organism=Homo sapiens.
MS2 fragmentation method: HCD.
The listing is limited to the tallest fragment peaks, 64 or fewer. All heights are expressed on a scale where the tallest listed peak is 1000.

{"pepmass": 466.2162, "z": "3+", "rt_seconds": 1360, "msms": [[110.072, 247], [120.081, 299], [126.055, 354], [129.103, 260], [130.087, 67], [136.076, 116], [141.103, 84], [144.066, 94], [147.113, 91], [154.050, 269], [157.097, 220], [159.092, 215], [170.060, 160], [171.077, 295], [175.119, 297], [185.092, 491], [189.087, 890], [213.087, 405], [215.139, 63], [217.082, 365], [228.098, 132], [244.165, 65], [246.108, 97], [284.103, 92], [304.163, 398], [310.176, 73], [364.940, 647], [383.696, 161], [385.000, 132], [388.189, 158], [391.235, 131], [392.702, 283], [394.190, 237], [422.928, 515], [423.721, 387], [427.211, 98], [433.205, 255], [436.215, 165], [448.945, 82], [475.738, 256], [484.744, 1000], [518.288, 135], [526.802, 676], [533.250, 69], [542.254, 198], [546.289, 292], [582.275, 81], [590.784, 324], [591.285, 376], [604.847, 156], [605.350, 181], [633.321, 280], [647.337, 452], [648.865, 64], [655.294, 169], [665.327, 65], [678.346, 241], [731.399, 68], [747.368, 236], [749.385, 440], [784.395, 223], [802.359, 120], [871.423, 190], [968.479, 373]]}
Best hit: SEPDPSHTLEER, probability 0.99
Chemical formula: C57H89N17O24 | Theoretical neutral mass: 1395.6266 Da | Error: +0.1 ppm | Intensity explained: 53% | Order not shown by the fragments: S1-E2
Fragment matches: 175.119 is y1; 304.163 is y2; 433.205 is y3; 546.289 is y4; 647.337 is y5; 784.395 is y6; 392.702 is y6++; 871.423 is y7; 436.215 is y7++; 968.479 is y8; 484.744 is y8++; 542.254 is y9++; 590.784 is y10++; 394.190 is y10+++; 217.082 is b2; 383.696 is y6-H2O++; 427.211 is y7-H2O++; 475.738 is y8-H2O++; 533.250 is y9-H2O++; 582.275 is y10-NH3++; 189.087 is a2; 157.097 is int(PS-CO); 185.092 is int(PS); 213.087 is int(PD); 215.139 is int(TL); 665.327 is int(PSHTLE); 110.072 is imm. H; 591.285 is y10++ isotope